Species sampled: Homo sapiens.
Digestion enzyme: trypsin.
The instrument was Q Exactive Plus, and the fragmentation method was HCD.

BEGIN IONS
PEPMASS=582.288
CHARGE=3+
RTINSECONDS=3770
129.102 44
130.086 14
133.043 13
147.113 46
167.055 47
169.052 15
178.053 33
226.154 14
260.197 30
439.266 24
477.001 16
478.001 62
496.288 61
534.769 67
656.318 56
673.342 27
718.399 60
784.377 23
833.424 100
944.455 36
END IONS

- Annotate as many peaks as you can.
  * 147.113 = y1 +K
* 260.197 = y2 +L
* 718.399 = y6
* 833.424 = y7 +D
* 226.154 = b2 +KP
* 439.266 = b4 +NV
* 496.288 = b5 +G
* 656.318 = b6 +C[Carbamidomethyl]
* 784.377 = b7 +Q
* 129.102 = y1-H2O
* 130.086 = y1-NH3
* 944.455 = y8-NH3
* 133.043 = immonium C(cam)

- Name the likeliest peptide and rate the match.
  KPNVGC[Carbamidomethyl]QQDSEELLK (very strong, 99%)

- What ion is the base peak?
  The peak at m/z 833.424 is y7: the last 7 residues (DSEELLK), charge 1+.

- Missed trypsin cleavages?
  There are none.

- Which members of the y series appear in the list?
  y1, y2, y6 and y7.

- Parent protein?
  Ubiquitin-like modifier-activating enzyme 6 (UBA6, A0AVT1), residues 342 to 356.